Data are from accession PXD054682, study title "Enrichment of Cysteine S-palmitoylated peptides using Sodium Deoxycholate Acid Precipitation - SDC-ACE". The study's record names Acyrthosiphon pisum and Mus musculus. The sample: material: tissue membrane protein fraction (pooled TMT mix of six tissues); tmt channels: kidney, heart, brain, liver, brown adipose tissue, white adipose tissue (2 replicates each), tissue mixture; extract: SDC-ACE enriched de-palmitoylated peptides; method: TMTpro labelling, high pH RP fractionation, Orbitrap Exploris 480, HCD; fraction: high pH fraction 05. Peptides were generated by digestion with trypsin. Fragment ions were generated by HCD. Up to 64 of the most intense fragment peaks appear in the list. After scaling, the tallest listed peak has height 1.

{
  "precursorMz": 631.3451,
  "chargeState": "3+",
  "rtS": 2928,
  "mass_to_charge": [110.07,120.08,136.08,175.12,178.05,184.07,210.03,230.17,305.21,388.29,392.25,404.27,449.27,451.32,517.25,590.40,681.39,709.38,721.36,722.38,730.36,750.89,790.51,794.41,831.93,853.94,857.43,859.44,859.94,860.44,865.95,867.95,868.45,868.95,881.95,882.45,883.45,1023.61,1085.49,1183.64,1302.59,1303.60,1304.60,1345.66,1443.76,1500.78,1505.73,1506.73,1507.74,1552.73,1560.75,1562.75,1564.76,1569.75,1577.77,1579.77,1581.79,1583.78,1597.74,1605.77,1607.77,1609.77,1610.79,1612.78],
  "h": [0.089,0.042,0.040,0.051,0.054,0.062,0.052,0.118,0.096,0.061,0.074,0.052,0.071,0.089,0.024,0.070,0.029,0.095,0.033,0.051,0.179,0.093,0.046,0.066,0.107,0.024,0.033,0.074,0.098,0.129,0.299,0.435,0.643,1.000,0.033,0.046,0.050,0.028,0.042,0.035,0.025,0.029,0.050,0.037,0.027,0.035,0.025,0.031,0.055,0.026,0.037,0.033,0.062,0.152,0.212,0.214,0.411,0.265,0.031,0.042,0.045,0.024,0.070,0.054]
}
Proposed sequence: (+304.21)-SGPYC(+57.02)SESIRK(+304.21), probable, 90%
Modified residues: a TMTpro tag on the N-terminus, carbamidomethylation on C5 and a TMTpro tag on K11; Error: +0.8 ppm; Share of listed intensity explained: 15%; Bond coverage: 6 of 10; Species: Mus musculus; Observed mass: 1891.013 Da; Order not fixed by the main ion series: P3-Y4, S6-E7, S8-R10
Fragment ions: y1+ at 451.32, y4++ at 404.27, y6+ at 1023.61, y7+ at 1183.64, y9+ at 1443.76, y9++ at 722.38, y10+ at 1500.78, y10++ at 750.89, b1+ at 392.25, b2+ at 449.27, b4+ at 709.38, b7+ at 1085.49, b10++ at 721.36, y2-NH3+ at 590.40, y4-NH3+ at 790.51, a4+ at 681.39, Y immonium at 136.08, whole tag at 305.21